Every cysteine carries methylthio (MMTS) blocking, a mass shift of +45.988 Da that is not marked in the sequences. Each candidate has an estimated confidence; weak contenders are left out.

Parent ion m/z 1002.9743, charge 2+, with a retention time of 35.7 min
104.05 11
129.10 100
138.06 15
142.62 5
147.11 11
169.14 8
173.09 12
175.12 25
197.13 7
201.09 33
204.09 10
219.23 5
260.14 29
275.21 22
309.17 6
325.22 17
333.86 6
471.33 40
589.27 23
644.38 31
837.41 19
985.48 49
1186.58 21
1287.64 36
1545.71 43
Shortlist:
1. AEMKEETNVEEDEPVKK: 99%
PTMs: none; Elemental formula: C83H137N21O34S; Backbone bonds with an ion: 9 of 16; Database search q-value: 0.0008; Protein: Nucleolar protein 58 (NOP58, A0A8V1A6A3); Position in protein: 470-486
Identified fragments:
| m/z | ion |
|---|---|
| 104.05 | imm(M) |
| 129.10 | y1-H2O |
| 147.11 | y1 |
| 173.09 | a2 |
| 197.13 | internal PV |
| 201.09 | b2 |
| 260.14 | internal MK |
| 275.21 | y2 |
| 325.22 | internal PVK |
| 471.33 | y4 |
| 589.27 | b5 |
| 837.41 | y14²⁺ |
| 1186.58 | y10 |
| 1287.64 | y11 |
| 1545.71 | y13 |

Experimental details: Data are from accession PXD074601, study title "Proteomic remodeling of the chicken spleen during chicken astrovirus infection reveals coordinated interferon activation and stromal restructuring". The sample was sourced from Gallus gallus. The protein sample was treated with trypsin for digestion. Spectrometer: Q Exactive.